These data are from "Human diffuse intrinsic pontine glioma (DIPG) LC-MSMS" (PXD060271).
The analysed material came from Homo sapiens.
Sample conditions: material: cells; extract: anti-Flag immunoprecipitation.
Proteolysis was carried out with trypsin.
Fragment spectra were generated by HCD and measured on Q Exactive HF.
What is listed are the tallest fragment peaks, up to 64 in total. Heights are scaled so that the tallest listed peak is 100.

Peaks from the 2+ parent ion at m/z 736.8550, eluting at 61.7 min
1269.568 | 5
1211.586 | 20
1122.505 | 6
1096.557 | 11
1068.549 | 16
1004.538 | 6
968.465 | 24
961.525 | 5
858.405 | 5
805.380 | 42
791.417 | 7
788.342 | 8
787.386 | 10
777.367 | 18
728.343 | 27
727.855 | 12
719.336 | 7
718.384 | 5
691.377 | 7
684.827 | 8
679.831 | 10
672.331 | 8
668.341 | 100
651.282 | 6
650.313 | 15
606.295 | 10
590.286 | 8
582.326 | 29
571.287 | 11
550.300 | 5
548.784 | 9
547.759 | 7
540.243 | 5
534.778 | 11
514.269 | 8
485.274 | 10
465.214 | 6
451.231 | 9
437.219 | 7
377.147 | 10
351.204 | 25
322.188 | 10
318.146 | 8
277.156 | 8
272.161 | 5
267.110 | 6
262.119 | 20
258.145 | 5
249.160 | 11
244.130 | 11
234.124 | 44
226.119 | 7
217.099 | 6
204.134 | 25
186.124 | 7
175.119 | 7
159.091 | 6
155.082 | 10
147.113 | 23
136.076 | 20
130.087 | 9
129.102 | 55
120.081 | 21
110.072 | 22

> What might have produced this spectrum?
NFDKYHPGYFGK
How sure: confident, 99%

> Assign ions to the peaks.
110.072 -> imm. H; 120.081 -> imm. F; 129.102 -> y1-H2O; 130.087 -> y1-NH3; 136.076 -> imm. Y; 147.113 -> y1; 155.082 -> int. PG; 186.124 -> y2-H2O; 204.134 -> y2; 234.124 -> a2; 244.130 -> int. DK; 262.119 -> b2; 318.146 -> int. PGY; 351.204 -> y3; 377.147 -> b3; 465.214 -> int. PGYF; 514.269 -> y4; 548.784 -> y9(2+); 571.287 -> y5; 606.295 -> y10(2+); 651.282 -> b5-NH3; 668.341 -> y6; 679.831 -> y11(2+); 728.343 -> precursor-NH3(2+); 788.342 -> b6-NH3; 968.465 -> y8; 1096.557 -> y9; 1122.505 -> b9; 1211.586 -> y10; 1269.568 -> b10

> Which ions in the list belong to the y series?
y1, y2, y3, y4, y5, y6, y8, y9, y10 and y11.

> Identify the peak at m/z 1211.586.
The ion y10 gives the peak at m/z 1211.586; it corresponds to the last 10 residues (DKYHPGYFGK), charge 1+.

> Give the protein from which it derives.
Large ribosomal subunit protein uL15 (RPL27A, P46776), residues 44 to 55.

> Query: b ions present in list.
b2, b3, b9 and b10.